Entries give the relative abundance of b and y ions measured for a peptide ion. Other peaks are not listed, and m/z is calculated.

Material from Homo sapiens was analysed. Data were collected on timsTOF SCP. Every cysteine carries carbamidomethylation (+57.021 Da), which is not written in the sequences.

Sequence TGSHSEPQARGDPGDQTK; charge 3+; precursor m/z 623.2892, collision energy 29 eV
612.274 : 100 (b12++)
470.199 : 67 (b5)
743.350 : 66 (y14++)
645.320 : 62 (y6)
746.824 : 55 (b15++)
599.242 : 21 (b6)

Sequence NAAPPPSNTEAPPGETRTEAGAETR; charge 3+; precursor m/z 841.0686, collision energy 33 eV
257.124 : 100 (b3)
1084.514 : 100 (y21++)
1133.041 : 87 (y22++)
736.360 : 79 (y14++)
943.946 : 74 (y18++)
546.276 : 61 (y10++)
1168.559 : 48 (y23++)
451.230 : 43 (b5)
354.177 : 42 (b4)
850.405 : 22 (b9)

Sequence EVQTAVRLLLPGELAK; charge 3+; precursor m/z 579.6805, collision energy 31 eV
640.408 : 100 (y12++)
307.679 : 89 (y6++)
555.356 : 75 (y10++)
754.962 : 72 (y14++)
690.932 : 69 (y13++)
458.225 : 68 (b4)
331.234 : 65 (y3)
840.519 : 62 (y8)
517.298 : 59 (y5)
460.277 : 57 (y4)
614.351 : 45 (y6)
727.435 : 8 (y7)

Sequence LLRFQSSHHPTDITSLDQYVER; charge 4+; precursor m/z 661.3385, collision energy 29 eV
817.426 : 100 (b14++)
405.193 : 69 (y6++)
809.379 : 59 (y6)
566.293 : 58 (y4)
403.230 : 56 (y3)
766.902 : 55 (b13++)
710.360 : 53 (b12++)
505.251 : 52 (y8++)
652.847 : 49 (b11++)
860.942 : 48 (b15++)
553.796 : 41 (b9++)
461.735 : 40 (y7++)
974.997 : 38 (b17++)
485.267 : 37 (b8++)
304.162 : 36 (y2)
1009.495 : 33 (y8)
768.881 : 30 (y13++)
969.526 : 29 (b8)
694.352 : 27 (y5)
922.463 : 26 (y7)
832.468 : 23 (b7)
1039.027 : 21 (b18++)
1106.585 : 14 (b9)
917.484 : 8 (b16++)
1110.543 : 8 (y9)

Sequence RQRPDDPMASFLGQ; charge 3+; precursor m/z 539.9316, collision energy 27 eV
577.772 : 100 (b10++)
707.848 : 98 (b12++)
651.306 : 94 (b11++)
736.359 : 88 (b13++)
433.217 : 71 (b7++)
534.256 : 66 (b9++)
317.182 : 52 (y3)
551.282 : 49 (y5)
441.268 : 39 (b3)
653.348 : 38 (b5)
269.664 : 37 (b4++)
768.375 : 25 (b6)

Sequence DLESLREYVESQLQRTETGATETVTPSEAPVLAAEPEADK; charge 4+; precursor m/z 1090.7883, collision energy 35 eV
812.907 : 100 (y16++)
762.383 : 86 (y15++)
605.819 : 66 (y12++)
559.272 : 65 (y5)
570.301 : 62 (y11++)
462.219 : 57 (y4)
1419.194 : 53 (b25++)
830.389 : 52 (y8)
943.473 : 52 (y9)
759.352 : 46 (y7)
923.968 : 39 (b15++)
1139.594 : 36 (y11)
1210.631 : 25 (y12)
688.315 : 18 (y6)
977.486 : 18 (y19++)
1523.759 : 12 (y15)
1118.048 : 5 (b19++)
1611.276 : 5 (b29++)

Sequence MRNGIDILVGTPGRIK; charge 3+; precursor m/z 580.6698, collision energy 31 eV
570.372 : 100 (y5)
800.408 : 68 (b7)
671.420 : 61 (y6)
827.510 : 52 (y8)
687.324 : 31 (b6)
728.441 : 29 (y7)
572.297 : 18 (b5)

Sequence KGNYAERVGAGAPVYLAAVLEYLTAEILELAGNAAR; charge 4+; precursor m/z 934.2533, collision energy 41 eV
317.193 : 100 (y3)
944.507 : 76 (b19++)
488.254 : 74 (b9++)
488.258 : 74 (y5)
587.802 : 67 (b12++)
801.421 : 49 (y8)
1156.632 : 48 (y11)
559.295 : 46 (y6)
914.505 : 39 (y9)
823.936 : 34 (b16++)
672.379 : 19 (y7)
246.156 : 7 (y2)